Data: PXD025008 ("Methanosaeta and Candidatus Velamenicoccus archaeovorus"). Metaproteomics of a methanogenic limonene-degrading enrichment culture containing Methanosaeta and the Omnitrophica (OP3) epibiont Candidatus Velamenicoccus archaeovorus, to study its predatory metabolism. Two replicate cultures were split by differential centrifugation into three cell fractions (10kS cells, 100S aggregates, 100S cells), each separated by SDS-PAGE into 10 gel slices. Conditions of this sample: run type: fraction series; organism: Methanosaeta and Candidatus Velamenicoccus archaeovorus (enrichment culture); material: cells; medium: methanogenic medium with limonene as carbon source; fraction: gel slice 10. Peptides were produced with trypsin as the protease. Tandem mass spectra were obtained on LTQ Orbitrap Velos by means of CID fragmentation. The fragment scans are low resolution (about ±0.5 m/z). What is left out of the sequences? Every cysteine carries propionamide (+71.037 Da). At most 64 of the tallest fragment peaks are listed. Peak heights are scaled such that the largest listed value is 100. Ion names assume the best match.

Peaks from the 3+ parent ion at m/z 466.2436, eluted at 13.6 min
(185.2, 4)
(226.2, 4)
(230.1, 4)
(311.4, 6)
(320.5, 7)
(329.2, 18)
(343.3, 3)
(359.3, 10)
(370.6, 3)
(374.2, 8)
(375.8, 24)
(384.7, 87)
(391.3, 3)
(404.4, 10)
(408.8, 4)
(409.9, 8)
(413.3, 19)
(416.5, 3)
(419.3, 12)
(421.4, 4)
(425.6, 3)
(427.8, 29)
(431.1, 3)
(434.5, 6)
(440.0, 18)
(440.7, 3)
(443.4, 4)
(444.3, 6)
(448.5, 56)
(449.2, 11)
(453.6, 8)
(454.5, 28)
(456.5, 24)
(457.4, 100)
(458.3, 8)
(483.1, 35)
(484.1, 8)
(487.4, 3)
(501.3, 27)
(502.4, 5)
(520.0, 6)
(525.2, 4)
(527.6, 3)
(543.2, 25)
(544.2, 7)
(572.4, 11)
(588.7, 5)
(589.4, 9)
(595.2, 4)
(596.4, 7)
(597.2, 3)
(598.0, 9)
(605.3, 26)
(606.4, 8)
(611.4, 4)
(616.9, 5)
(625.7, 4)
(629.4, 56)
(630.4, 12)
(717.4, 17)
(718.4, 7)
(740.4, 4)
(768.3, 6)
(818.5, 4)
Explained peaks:
mz,ion
343.3,y3
444.3,y4
501.3,y5
572.4,y6
629.4,y7
427.8,y9 2+
520.0,y11 2+
598.0,y12 2+
359.3,b3
543.2,b5
768.3,b7
384.7,b7 2+
413.3,b8 2+
448.5,b9 2+
375.8,b7-H2O 2+
404.4,b8-H2O 2+
502.4,y5 iso1
544.2,b5 iso1
630.4,y7 iso1
Interpretation: SDRPSPQGAGTPVK - 0.99
Elemental formula: C58H97N19O21; Calculated mass: 1395.7106 Da; Share of listed intensity explained: 47%; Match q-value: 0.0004; Precursor neutral mass: 1395.709 Da; Order not fixed by the main ion series: S1-D2, P4-S5, P6-Q7, P12-K14